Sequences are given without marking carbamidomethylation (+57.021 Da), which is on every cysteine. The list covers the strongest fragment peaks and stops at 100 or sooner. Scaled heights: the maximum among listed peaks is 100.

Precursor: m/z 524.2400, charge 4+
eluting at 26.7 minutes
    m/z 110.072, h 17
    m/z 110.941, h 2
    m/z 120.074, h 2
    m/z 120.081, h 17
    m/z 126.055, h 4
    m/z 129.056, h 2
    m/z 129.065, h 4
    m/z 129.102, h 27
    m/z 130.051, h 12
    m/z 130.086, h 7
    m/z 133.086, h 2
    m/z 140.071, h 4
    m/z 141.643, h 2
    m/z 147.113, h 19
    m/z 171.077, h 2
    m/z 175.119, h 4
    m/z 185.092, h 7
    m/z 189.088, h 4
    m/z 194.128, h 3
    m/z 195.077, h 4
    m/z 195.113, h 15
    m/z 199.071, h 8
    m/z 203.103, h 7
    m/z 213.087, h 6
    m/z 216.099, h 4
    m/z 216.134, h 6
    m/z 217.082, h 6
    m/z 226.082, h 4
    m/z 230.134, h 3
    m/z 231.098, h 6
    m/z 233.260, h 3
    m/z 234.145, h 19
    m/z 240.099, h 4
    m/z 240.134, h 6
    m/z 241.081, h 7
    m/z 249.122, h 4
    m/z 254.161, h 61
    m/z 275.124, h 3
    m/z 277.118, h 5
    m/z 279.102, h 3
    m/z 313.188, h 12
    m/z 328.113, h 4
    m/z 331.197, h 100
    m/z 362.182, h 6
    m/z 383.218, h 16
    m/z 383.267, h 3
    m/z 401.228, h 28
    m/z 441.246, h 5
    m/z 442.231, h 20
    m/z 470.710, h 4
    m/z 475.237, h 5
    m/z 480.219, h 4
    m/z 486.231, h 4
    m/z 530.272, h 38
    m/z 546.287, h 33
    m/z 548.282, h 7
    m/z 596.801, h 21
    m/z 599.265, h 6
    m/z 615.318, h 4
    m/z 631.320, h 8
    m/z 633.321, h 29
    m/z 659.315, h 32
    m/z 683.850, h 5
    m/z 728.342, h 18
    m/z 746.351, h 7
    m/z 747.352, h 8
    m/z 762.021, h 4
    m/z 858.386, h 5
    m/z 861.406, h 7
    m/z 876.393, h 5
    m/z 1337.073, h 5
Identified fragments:
mz,ion
120.081,Imm-F
129.102,y1-H2O+
130.086,y1-NH3+
147.113,y1+
185.092,int. PS
189.088,int. ES-CO
199.071,int. ES-H2O
203.103,int. ET-CO
213.087,int. ET-H2O
216.099,int. SQ
216.134,y2-H2O+
217.082,int. ES
230.134,y4++
231.098,int. ET
234.145,y2+
249.122,int. FE-CO
254.161,b2+
277.118,int. FE
313.188,y3-H2O+
331.197,y3+
383.218,b3-H2O+
401.228,b3+
441.246,y4-H2O+
442.231,y4-NH3+
486.231,y9-H2O++
530.272,b4+
546.287,y5+
631.320,a5+
633.321,y6+
659.315,b5+
728.342,b6-H2O+
746.351,b6+
861.406,y8+
Suggested sequence: RPFEESETEQNNSSQPSK, probability 99%
Mods: none | Formula: C85H132N26O36 | Calculated monoisotopic mass: 2092.9298 Da | Precursor mass error: +0.5 ppm | Intensity explained: 74% | Cleavages seen: 12 of 17 | Protein match: Leucine-rich repeat-containing protein 42 (LRRC42, Q9Y546) | Residues: 394-411 | Organism: Homo sapiens

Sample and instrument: The material is from Homo sapiens. The peptides come from proteins digested with trypsin. Fragmentation mode: HCD.